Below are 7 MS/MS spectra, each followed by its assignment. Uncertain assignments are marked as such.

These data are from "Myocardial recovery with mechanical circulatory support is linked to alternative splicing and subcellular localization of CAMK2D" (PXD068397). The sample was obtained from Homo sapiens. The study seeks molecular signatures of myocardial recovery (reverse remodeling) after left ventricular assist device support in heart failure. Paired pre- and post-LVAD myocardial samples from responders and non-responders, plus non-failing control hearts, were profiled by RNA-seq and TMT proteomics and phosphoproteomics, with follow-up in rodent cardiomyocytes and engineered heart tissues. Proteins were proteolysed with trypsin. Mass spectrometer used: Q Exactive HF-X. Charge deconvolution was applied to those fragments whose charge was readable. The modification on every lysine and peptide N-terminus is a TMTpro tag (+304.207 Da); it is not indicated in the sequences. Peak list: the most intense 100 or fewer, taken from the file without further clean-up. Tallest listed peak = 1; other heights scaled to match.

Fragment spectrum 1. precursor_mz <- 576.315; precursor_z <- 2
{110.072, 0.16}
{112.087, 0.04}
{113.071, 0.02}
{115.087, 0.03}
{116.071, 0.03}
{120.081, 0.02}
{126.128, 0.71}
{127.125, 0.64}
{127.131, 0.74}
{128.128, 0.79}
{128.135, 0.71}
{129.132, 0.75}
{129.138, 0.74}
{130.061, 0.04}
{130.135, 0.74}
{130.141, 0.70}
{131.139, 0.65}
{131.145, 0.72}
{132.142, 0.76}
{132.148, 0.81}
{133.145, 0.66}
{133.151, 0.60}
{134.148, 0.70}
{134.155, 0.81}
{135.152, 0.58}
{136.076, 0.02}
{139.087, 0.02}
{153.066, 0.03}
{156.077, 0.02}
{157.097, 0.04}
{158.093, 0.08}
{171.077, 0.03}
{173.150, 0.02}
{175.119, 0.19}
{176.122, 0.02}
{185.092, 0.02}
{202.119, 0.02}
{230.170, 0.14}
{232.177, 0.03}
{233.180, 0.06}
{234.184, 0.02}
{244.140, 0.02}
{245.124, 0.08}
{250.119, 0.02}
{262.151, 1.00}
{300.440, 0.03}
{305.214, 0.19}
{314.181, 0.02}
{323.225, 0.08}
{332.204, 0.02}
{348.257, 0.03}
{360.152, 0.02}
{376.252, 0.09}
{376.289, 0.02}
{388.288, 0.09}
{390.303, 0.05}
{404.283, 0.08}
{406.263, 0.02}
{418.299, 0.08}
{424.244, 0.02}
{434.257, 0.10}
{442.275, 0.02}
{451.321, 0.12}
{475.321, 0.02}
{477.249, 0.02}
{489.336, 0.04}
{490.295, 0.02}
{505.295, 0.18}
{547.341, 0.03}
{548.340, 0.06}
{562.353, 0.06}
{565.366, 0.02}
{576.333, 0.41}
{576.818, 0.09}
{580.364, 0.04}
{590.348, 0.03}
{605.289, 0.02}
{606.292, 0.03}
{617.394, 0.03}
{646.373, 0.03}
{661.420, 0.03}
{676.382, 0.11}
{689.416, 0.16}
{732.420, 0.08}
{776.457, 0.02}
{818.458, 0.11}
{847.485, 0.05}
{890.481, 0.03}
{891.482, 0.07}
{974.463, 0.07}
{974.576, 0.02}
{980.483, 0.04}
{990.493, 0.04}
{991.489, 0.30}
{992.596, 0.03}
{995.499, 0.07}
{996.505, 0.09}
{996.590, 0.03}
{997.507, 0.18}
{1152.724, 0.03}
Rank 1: unassigned
Precursor neutral mass: 1150.615 Da

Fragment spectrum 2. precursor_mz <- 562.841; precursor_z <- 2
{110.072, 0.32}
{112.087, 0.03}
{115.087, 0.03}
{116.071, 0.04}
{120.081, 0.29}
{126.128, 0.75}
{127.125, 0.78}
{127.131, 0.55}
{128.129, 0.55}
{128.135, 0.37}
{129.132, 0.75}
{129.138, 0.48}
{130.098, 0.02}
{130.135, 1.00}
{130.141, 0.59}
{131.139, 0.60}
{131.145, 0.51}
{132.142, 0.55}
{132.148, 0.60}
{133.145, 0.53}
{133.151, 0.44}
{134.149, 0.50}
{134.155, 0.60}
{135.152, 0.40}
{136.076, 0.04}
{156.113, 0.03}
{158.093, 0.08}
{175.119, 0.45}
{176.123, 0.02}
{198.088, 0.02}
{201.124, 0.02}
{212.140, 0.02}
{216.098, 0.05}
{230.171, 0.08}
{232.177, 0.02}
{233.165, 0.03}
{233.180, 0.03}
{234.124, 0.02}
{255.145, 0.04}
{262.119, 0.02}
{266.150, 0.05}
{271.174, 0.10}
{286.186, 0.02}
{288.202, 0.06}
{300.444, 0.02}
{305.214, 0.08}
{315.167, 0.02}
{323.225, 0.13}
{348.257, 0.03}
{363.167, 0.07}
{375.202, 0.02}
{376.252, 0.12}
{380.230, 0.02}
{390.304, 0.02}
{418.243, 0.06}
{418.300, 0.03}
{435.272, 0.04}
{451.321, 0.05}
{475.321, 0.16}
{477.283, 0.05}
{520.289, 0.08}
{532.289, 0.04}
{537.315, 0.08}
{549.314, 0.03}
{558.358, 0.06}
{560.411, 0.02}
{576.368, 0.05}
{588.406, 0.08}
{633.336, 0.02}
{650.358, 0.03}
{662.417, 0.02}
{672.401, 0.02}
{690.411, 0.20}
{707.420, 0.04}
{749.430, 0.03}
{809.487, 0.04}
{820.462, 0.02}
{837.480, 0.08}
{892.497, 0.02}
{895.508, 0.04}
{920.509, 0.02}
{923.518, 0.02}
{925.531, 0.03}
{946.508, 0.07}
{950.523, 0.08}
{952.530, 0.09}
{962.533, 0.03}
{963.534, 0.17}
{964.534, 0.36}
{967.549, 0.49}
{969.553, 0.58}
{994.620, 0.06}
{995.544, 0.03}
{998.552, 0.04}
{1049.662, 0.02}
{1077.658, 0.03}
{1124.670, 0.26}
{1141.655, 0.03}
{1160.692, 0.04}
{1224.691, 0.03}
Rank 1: AVTNFIR
Conf.: 90%
Elemental formula: C45[13C]7H86N12[15N]2O13 | Explained intensity: 78% | Bonds covered: 6 of 6 | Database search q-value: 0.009 | Taxon: Homo sapiens | Precursor neutral mass: 1123.667 Da
Identified fragments: 112.09 R-NH3 immonium, 120.08 F immonium, 126.13 reporter ion, 127.13 reporter ion, 127.13 reporter ion, 128.13 reporter ion, 128.14 reporter ion, 129.13 reporter ion, 129.14 reporter ion, 130.14 reporter ion, 130.14 reporter ion, 131.14 reporter ion, 131.15 reporter ion, 132.14 reporter ion, 132.15 reporter ion, 133.15 reporter ion, 133.15 reporter ion, 134.15 reporter ion, 134.16 reporter ion, 135.15 reporter ion, 158.09 y1-NH3, 175.12 y1, 176.12 y1 iso1, 271.17 y2-NH3, 288.20 y2, 305.21 whole tag, 315.17 int VTN, 348.26 a1, 363.17 int TNF, 375.20 int NFI, 376.25 b1, 418.24 y3-NH3, 435.27 y3, 475.32 b2, 532.29 y4-NH3, 549.31 y4, 558.36 b3-H2O, 576.37 b3, 633.34 y5-NH3, 650.36 y5, 662.42 a4, 672.40 b4-H2O, 690.41 b4, 749.43 y6, 809.49 a5, 837.48 b5, 1124.67 parent

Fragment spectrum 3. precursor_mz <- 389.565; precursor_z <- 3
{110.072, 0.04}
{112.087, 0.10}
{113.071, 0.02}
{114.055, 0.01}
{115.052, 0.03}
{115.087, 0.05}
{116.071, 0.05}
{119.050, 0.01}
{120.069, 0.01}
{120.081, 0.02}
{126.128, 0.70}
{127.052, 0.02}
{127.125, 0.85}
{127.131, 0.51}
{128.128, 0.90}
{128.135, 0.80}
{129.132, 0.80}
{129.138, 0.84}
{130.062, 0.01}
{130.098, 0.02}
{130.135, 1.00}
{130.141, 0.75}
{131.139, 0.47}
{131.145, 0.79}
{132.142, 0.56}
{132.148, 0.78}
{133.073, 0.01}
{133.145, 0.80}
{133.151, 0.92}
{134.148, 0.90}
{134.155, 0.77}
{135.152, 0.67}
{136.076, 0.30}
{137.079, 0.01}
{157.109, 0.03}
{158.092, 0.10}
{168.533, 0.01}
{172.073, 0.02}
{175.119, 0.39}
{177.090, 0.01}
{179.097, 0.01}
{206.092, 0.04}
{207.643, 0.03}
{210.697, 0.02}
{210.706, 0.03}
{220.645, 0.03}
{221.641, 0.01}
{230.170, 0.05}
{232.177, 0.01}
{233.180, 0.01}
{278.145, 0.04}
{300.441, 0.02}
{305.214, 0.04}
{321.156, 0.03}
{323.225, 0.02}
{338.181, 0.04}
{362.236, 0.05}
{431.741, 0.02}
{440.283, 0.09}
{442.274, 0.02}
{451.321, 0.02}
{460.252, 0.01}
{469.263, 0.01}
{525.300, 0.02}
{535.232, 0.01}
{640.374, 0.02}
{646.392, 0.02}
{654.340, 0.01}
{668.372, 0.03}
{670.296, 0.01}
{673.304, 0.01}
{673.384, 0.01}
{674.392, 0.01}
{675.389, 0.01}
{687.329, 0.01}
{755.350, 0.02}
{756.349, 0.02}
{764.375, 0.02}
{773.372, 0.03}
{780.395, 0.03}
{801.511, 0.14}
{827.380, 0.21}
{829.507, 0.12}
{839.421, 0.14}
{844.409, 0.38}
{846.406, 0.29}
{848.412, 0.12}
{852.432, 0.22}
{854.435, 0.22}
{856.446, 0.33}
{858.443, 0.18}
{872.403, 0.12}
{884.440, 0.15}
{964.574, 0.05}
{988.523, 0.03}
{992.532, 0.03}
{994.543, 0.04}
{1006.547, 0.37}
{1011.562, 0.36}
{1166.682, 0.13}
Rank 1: unassigned
Precursor neutral mass: 1165.673 Da

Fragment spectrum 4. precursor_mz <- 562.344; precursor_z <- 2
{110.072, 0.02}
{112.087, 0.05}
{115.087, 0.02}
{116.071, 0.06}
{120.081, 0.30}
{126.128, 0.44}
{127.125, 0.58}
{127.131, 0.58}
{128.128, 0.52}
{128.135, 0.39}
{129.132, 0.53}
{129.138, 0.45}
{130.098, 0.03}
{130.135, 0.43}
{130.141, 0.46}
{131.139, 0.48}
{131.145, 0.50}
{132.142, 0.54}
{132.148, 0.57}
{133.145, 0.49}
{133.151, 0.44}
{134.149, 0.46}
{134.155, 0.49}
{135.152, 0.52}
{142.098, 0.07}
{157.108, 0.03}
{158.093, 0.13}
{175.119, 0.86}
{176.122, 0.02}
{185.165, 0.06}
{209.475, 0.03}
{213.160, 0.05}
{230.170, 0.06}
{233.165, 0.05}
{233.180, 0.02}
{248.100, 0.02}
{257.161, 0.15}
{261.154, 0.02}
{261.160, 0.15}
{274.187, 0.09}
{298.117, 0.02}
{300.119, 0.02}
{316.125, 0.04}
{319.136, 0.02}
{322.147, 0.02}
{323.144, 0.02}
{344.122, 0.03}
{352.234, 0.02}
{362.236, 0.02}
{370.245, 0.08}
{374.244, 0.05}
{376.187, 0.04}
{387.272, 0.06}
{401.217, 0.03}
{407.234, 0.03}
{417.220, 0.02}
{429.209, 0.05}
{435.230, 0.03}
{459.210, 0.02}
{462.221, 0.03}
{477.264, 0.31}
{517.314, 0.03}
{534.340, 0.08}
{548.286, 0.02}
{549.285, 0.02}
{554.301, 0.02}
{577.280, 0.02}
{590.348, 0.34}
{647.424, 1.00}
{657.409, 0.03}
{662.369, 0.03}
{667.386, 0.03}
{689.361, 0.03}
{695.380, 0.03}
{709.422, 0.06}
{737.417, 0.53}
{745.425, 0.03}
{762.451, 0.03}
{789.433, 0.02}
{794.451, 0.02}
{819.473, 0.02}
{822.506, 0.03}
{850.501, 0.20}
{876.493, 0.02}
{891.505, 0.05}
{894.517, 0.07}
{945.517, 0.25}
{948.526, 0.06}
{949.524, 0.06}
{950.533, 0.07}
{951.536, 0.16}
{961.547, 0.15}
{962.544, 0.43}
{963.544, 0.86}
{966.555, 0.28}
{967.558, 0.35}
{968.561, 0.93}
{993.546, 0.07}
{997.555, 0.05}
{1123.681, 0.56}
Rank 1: GDIFLVR
Conf.: 85%
Lower-ranked matches: other 15%
Elemental formula: C46[13C]7H87N11[15N]2O13 | Explained intensity: 75% | Bonds covered: 6 of 6 | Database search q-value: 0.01 | Taxon: Homo sapiens | Precursor neutral mass: 1122.673 Da
Identified fragments: 112.09 R-NH3 immonium, 120.08 F immonium, 126.13 reporter ion, 127.13 reporter ion, 127.13 reporter ion, 128.13 reporter ion, 128.14 reporter ion, 129.13 reporter ion, 129.14 reporter ion, 130.14 reporter ion, 130.14 reporter ion, 131.14 reporter ion, 131.15 reporter ion, 132.14 reporter ion, 132.15 reporter ion, 133.15 reporter ion, 133.15 reporter ion, 134.15 reporter ion, 134.16 reporter ion, 135.15 reporter ion, 157.11 y1-H2O, 158.09 y1-NH3, 175.12 y1, 176.12 y1 iso1, 185.17 int LV-CO, 213.16 int LV, 233.17 int IF-CO, 257.16 y2-NH3, 261.16 int IF, 274.19 y2, 362.24 b1, 370.25 y3-NH3, 374.24 int IFL, 376.19 int DIF, 387.27 y3, 477.26 b2, 517.31 y4-NH3, 534.34 y4, 590.35 b3, 647.42 y5, 709.42 a4, 737.42 b4, 745.43 y6-NH3, 762.45 y6, 822.51 a5, 850.50 b5, 1123.68 parent

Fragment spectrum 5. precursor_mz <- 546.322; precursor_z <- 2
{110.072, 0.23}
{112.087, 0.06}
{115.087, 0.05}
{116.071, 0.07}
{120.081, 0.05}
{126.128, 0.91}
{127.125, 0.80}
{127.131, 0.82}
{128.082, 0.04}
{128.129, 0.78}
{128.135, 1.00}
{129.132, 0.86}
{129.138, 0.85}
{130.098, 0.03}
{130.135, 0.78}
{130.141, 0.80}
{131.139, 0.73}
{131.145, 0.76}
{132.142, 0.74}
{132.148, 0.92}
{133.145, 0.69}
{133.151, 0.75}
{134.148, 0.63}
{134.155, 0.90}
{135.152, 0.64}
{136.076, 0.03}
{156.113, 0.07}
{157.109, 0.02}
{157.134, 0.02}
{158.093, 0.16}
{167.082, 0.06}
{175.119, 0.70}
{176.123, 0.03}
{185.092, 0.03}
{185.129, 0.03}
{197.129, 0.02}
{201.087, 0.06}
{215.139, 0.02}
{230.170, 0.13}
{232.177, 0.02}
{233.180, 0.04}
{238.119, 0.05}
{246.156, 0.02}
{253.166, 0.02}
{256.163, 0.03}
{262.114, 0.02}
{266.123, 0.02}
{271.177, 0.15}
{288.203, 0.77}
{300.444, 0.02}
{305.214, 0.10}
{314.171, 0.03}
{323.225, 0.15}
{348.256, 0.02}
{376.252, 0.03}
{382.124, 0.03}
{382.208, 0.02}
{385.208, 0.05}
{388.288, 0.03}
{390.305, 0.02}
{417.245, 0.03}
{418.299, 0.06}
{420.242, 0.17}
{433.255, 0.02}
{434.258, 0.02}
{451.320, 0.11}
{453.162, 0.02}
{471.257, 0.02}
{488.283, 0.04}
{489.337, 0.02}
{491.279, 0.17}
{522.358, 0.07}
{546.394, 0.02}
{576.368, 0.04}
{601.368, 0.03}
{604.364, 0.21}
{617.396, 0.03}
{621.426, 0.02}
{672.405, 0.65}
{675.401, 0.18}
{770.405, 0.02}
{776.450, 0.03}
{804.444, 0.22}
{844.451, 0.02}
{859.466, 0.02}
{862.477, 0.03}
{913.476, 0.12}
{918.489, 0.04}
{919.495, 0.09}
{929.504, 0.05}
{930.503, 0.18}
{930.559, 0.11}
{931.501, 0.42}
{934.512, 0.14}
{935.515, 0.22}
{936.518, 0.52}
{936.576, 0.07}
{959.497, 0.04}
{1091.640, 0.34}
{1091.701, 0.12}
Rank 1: DAIAEIR
Conf.: 90%
Elemental formula: C41[13C]7H83N11[15N]2O15 | Explained intensity: 83% | Bonds covered: 6 of 6 | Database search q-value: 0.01 | Precursor neutral mass: 1090.629 Da
Identified fragments: 112.09 R-NH3 immonium, 126.13 reporter ion, 127.13 reporter ion, 127.13 reporter ion, 128.13 reporter ion, 128.14 reporter ion, 129.13 reporter ion, 129.14 reporter ion, 130.14 reporter ion, 130.14 reporter ion, 131.14 reporter ion, 131.15 reporter ion, 132.14 reporter ion, 132.15 reporter ion, 133.15 reporter ion, 133.15 reporter ion, 134.15 reporter ion, 134.16 reporter ion, 135.15 reporter ion, 157.11 y1-H2O, 157.13 int AI-CO, 158.09 y1-NH3, 175.12 y1, 176.12 y1 iso1, 185.13 int AI, 201.09 int AE, 256.16 int AIA, 271.18 y2-NH3, 288.20 y2, 305.21 whole tag, 314.17 int IAE, 385.21 int AIAE, 417.25 y3, 420.24 b1, 471.26 y4-NH3, 488.28 y4, 491.28 b2, 576.37 a3, 601.37 y5, 604.36 b3, 672.41 y6, 675.40 b4, 776.45 a5, 804.44 b5, 1091.64 parent

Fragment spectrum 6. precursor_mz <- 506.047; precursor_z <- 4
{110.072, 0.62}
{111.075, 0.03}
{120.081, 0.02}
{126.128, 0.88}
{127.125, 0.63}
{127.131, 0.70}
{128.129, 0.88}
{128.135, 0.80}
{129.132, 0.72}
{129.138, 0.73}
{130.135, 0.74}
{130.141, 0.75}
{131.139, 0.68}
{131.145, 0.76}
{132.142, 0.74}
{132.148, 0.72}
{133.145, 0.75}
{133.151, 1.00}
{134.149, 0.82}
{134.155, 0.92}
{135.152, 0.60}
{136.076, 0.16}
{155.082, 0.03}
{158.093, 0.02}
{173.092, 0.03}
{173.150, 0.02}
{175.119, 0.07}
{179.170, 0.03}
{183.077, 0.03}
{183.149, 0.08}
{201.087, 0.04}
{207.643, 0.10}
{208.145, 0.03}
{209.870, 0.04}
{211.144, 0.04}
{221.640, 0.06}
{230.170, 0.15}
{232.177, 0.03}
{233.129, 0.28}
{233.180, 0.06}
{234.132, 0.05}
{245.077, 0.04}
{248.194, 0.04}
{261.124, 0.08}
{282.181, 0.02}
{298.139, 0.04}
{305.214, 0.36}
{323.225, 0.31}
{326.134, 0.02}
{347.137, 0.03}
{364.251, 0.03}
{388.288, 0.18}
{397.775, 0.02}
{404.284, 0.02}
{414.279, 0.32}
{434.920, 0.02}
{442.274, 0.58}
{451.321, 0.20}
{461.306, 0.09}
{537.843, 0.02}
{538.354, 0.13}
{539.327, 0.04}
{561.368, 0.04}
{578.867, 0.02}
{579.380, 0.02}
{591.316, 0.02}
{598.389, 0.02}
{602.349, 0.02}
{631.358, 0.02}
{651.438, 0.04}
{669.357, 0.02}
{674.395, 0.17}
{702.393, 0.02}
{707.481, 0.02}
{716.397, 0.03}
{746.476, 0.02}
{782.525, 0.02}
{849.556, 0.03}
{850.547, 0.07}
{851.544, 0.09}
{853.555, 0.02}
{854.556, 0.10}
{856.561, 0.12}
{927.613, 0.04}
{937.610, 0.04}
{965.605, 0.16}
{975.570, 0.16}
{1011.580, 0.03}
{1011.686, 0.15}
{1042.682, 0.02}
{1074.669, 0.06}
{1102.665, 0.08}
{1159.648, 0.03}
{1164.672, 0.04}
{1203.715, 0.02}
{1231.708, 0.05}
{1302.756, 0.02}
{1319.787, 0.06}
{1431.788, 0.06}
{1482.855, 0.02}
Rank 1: not identified
Precursor neutral mass: 2020.159 Da

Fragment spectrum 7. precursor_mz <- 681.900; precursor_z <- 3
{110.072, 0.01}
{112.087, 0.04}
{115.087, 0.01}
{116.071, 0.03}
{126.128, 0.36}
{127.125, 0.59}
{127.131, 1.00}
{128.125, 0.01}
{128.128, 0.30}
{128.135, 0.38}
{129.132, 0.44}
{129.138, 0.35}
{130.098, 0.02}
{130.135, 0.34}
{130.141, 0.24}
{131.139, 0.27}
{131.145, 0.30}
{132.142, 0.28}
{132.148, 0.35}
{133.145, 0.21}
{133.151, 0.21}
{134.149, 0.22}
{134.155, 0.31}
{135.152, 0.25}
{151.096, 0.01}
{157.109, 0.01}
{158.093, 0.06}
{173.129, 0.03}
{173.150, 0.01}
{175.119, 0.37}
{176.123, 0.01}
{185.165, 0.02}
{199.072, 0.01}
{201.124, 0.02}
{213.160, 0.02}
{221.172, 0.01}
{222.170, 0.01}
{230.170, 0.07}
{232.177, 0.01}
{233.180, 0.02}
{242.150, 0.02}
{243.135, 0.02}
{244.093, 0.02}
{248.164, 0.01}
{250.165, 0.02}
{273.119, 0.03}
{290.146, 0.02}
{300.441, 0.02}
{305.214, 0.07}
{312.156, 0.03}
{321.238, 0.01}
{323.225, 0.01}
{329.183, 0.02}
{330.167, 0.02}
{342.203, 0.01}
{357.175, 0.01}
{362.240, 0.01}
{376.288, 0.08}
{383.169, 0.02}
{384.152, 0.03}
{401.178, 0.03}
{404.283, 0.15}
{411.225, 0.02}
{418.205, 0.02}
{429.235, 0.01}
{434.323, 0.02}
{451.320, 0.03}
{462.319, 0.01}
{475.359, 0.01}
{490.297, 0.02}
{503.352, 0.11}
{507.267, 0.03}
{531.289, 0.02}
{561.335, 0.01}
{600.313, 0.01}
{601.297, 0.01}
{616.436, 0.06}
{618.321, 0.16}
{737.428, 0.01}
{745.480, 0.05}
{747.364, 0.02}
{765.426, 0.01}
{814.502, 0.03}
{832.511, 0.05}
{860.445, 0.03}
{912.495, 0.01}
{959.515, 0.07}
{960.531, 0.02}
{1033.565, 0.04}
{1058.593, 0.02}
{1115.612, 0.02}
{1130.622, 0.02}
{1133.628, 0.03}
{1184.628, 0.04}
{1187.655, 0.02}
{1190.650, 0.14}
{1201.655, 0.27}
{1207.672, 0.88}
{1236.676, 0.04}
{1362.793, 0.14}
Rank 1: no reliable match
Precursor neutral mass: 2042.678 Da